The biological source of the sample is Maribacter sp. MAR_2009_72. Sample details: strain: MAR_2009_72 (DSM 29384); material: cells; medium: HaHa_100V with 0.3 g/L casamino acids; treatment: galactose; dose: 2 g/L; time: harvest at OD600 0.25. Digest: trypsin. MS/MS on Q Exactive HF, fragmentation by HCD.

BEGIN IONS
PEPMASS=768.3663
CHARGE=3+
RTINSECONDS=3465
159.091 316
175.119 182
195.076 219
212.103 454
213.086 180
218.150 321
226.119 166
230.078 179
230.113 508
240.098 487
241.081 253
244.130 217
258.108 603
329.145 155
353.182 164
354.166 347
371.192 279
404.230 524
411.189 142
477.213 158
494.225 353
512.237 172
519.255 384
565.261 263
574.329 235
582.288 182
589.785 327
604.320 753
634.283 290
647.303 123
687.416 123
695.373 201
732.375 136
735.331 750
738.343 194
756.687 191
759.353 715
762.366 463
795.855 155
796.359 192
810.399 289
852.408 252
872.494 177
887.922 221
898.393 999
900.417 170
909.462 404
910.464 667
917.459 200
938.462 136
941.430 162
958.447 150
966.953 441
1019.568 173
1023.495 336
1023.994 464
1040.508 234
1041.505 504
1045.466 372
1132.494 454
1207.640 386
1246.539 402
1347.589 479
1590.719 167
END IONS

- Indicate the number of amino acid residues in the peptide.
  Number of residues: 20.

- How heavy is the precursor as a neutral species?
  2302.077 Da, the result of (m/z minus 1.00728) times 3.

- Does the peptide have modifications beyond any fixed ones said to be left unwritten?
  No, none to report.

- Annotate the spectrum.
  159.09 imm W
218.15 y2
230.11 a2
240.10 b2-H2O
241.08 b2-NH3
244.13 internal DK
258.11 b2
353.18 b3-H2O
354.17 b3-NH3
371.19 b3
404.23 y3
411.19 b4-NH3
512.24 b5-NH3
519.26 y4
582.29 b6-H2O
634.28 y5
695.37 b7-H2O
735.33 y6
738.34 y12^2
762.37 parent-H2O^3
795.86 y13^2
796.36 y13^2 13C
810.40 b8-H2O
852.41 y14^2
887.92 y15^2
898.39 y7
941.43 b17-H2O^2
958.45 y17-NH3^2
966.95 y17^2
1023.50 y18^2
1023.99 y18^2 13C
1045.47 y8
1132.49 y9
1246.54 y10
1347.59 y11
1590.72 y13

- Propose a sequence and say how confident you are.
  QELGTALDKTNSFYTDDWAK
Est. probability: 0.99

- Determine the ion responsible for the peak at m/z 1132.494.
  The signal at m/z 1132.494 is annotated y9: the last 9 residues (SFYTDDWAK), charge 1+.

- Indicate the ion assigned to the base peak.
  What appears at m/z 898.393 is y7, namely the last 7 residues (YTDDWAK), charge 1+.

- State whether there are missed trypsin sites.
  Missed after K9; count 1.

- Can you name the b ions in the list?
  b2 and b3.